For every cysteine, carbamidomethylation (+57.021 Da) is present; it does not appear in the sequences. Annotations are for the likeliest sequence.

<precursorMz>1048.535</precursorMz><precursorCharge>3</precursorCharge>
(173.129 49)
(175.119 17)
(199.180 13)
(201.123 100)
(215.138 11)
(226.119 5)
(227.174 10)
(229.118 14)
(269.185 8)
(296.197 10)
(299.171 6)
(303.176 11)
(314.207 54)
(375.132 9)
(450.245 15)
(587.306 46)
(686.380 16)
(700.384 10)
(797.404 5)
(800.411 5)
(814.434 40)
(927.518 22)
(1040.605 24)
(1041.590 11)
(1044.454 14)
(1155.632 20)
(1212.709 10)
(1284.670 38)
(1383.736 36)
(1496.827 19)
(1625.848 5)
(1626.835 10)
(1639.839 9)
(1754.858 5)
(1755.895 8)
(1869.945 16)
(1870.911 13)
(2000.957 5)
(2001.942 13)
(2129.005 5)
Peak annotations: 201.12 [b2], 314.21 [b3], 173.13 [a2], 587.31 [y4], 814.43 [y6], 1284.67 [y10], 1383.74 [y11], 1040.61 [y8], 927.52 [y7], 1155.63 [y9], 1496.83 [y12], 175.12 [y1], 1869.95 [y15], 450.25 [y3], 229.12 [internal-VE], 199.18 [internal-LL-CO], 303.18 [y2], 215.14 [internal-LT], 296.20 [b3-H2O], 700.38 [y5], 227.17 [internal-LL], 375.13 [internal-QMD], 299.17 [internal-GIQ], 2129.01 [y17], 2000.96 [y16], 1625.85 [y13], 797.40 [y6-NH3]
ID: TVLLTGMEGIQMDEEIVEDLINIHFQR (high)
Modifications: none | Chemical formula: C137H223N35O45S2 | Explained intensity: 83% | Bond coverage: 18 of 26 | Observed mass: 3142.583 Da

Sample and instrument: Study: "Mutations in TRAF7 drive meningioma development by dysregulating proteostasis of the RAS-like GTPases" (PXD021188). Derived from Homo sapiens. Digestion was done with trypsin. Instrument of acquisition: Q Exactive HF.